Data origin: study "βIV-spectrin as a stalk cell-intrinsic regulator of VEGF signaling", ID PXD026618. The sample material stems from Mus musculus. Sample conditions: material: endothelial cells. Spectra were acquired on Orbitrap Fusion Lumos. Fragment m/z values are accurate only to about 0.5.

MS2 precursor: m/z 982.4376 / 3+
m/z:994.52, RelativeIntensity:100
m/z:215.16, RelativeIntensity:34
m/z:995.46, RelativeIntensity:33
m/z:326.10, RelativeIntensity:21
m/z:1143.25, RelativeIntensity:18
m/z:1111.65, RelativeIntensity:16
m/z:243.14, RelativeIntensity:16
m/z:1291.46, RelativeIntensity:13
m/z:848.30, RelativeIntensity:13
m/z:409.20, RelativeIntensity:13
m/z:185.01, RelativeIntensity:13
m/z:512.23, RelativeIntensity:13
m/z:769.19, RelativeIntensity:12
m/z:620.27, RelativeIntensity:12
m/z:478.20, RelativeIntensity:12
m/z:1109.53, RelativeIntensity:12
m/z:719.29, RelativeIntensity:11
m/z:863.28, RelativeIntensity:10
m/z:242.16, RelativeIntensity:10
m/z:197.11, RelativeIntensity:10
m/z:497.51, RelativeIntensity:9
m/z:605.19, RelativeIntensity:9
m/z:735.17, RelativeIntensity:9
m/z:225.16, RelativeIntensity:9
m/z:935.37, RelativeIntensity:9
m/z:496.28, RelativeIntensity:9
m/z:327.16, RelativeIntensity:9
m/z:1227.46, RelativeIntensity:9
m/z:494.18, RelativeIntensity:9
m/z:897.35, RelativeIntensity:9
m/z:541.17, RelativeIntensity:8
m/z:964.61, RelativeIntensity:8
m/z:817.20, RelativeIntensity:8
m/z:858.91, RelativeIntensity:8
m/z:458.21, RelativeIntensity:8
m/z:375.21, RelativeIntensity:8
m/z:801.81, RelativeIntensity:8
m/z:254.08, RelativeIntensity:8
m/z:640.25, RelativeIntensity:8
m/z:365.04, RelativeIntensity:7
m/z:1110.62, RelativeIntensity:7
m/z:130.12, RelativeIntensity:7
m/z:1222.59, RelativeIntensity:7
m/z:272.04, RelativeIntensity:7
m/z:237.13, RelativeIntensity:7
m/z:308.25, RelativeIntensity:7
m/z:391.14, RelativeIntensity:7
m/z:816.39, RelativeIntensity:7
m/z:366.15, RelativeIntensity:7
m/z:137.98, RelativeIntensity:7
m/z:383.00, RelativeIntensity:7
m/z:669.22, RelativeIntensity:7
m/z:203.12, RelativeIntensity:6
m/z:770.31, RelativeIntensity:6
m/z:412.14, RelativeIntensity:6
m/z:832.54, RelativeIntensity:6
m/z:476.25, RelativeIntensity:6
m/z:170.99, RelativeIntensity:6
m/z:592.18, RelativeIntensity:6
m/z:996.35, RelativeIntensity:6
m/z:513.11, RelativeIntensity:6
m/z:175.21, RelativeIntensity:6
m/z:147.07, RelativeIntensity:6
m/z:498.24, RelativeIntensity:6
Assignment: unassigned
Observed mass: 2944.291 Da